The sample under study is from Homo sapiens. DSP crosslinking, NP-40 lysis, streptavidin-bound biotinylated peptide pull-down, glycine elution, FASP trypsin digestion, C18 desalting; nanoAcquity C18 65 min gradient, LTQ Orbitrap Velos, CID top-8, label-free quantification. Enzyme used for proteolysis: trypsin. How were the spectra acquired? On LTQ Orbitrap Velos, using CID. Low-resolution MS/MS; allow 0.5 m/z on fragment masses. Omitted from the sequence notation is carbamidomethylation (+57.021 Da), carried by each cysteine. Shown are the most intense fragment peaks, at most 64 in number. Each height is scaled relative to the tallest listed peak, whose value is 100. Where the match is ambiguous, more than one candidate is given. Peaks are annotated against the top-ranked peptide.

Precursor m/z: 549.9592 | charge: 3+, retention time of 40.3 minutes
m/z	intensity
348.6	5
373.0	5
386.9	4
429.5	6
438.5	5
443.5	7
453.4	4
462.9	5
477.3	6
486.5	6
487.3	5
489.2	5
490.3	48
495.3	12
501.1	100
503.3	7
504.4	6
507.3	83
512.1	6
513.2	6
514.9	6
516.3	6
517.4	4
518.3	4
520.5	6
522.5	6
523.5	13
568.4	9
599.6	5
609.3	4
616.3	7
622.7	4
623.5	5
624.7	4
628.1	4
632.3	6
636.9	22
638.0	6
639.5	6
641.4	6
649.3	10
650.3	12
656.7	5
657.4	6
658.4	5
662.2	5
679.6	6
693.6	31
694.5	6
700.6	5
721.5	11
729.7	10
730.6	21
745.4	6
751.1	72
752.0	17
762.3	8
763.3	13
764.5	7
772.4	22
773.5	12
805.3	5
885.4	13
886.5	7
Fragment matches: 513.2: y(4); 650.3: y(5); 763.3: y(6); 730.6: y(12)^2; 641.4: b(6); 772.4: b(7); 885.4: b(8); 568.4: b(10)^2; 636.9: b(11)^2; 693.6: b(12)^2; 751.1: b(13)^2; 501.1: b(13)^3; 721.5: y(12)-H2O^2; 764.5: y(6) isotope; 773.5: b(7) isotope; 886.5: b(8) isotope
Candidates:
* TSNKPLMIIHHLDE | 99%
Elemental formula: C72H118N20O22S
Theoretical neutral mass: 1646.8450 Da
Precursor error: +6.5 ppm
Matched intensity: 47%
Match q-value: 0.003
Source protein: Anterior gradient protein 2 homolog (AGR2, O95994)
Position in protein: 67-80
Neutral mass: 1646.856 Da
Stretches of unproven order: T1-S2, N3-L6